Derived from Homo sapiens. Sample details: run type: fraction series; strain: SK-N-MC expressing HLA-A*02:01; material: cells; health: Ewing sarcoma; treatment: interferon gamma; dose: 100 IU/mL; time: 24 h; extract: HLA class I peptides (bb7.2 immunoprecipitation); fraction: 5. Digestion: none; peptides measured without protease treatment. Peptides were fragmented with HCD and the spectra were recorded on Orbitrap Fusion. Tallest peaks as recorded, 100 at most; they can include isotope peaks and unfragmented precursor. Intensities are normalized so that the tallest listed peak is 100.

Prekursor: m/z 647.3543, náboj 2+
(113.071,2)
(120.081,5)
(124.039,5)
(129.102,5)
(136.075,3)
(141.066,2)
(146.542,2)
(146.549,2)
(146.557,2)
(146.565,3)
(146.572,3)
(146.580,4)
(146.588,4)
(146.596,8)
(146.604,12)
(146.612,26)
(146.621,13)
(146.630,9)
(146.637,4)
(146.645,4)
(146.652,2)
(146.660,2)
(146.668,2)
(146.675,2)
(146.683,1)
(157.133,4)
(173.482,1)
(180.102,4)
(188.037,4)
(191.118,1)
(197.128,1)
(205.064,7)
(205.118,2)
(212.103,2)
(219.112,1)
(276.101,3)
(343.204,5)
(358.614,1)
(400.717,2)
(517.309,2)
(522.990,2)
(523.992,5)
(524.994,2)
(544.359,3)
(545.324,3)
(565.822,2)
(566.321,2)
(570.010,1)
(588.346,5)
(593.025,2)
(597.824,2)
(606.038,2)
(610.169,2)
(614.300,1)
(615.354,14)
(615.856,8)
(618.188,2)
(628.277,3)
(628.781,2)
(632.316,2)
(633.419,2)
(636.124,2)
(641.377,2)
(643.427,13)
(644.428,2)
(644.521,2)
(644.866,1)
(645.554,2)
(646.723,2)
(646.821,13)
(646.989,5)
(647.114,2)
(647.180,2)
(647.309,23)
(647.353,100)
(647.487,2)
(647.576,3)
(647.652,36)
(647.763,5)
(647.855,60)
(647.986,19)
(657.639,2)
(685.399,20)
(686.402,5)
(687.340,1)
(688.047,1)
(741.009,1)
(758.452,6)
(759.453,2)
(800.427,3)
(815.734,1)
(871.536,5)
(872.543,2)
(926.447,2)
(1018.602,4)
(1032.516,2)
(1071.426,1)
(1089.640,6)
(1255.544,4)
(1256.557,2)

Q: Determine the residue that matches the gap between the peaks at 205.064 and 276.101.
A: The difference is 71.037, which corresponds to alanine (A), residue mass 71.037.

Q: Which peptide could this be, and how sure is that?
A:
1) GM(ox)AFLDKRLQV | very high, 99%

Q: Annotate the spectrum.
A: 120.081 = Imm-F; 141.066 = b2-64; 205.064 = b2; 212.103 = b3-64; 276.101 = b3; 545.324 = y9^2; 615.354 = prec-64^2; 615.856 = prec-64^2 iso1; 643.427 = y5; 644.428 = y5 iso1; 647.353 = prec^2; 758.452 = y6; 759.453 = y6 iso1; 871.536 = y7; 872.543 = y7 iso1; 1018.602 = y8; 1089.640 = y9

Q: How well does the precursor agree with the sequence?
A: m/z (calc) = 647.3528; error = +2.3 ppm.

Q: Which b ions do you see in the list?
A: b2 and b3.

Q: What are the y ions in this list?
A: y5, y6, y7, y8 and y9.

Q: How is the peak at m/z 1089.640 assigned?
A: m/z 1089.640 is assigned as y9, that is, the last 9 residues (AFLDKRLQV), charge 1+.